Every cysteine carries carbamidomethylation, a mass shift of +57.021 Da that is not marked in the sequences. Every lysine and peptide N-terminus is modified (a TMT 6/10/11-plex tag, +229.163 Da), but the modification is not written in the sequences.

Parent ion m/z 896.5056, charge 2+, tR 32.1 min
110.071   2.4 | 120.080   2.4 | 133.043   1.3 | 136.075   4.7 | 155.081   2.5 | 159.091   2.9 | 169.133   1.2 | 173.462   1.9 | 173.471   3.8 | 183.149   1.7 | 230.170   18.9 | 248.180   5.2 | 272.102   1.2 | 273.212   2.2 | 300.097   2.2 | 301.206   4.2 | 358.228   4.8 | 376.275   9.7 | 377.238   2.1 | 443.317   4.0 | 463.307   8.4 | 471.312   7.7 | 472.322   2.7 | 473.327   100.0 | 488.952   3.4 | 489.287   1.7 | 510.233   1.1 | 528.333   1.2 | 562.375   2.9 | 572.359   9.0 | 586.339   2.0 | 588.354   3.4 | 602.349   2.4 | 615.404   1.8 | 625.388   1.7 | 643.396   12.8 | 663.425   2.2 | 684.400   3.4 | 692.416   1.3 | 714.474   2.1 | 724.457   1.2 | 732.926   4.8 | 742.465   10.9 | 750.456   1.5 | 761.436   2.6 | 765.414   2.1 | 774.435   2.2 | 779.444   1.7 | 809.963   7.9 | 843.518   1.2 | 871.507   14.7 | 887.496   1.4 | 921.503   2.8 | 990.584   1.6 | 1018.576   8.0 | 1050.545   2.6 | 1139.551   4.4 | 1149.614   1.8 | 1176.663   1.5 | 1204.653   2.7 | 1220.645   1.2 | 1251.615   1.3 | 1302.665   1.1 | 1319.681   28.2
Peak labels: 376.275 = y1 | 473.327 = y2 | 588.354 = y3 | 774.435 = y4 | 921.503 = y5 | 1050.545 = y6 | 1149.614 = y7 | 1220.645 = y8 | 301.206 = b1 | 358.228 = b2 | 471.312 = b3 | 572.359 = b4 | 643.396 = b5 | 742.465 = b6 | 871.507 = b7 | 1018.576 = b8 | 1204.653 = b9 | 1319.681 = b10 | 625.388 = b5-H2O | 724.457 = b6-H2O | 273.212 = a1 | 443.317 = a3 | 615.404 = a5 | 714.474 = a6 | 990.584 = a8 | 1176.663 = a9 | 887.496 = precursor-H2O^2 | 120.080 = Imm-F | 159.091 = Imm-W | 230.170 = whole tag
Potential peptides:
1. AGLTAVEFWDPK - almost certain
Error: -0.3 ppm
Bonds covered: 11 of 11
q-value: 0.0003
Protein's organism: Chaetomium thermophilum
Observed mass: 1790.997 Da
Order not shown by the fragments: none

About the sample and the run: This one is from Thermochaetoides thermophila. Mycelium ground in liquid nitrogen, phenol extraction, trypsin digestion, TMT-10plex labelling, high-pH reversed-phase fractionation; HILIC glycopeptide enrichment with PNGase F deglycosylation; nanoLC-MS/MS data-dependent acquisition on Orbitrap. Experimental condition: strain: CGMCC 3.17990; material: mycelium; medium: CCM medium; time: 3 days growth; temperature: 30, 50 and 55 °C mixed in one TMT set; fraction: 7. The proteins underwent trypsin digestion. Mass spectrometer Q Exactive Plus, fragmentation HCD.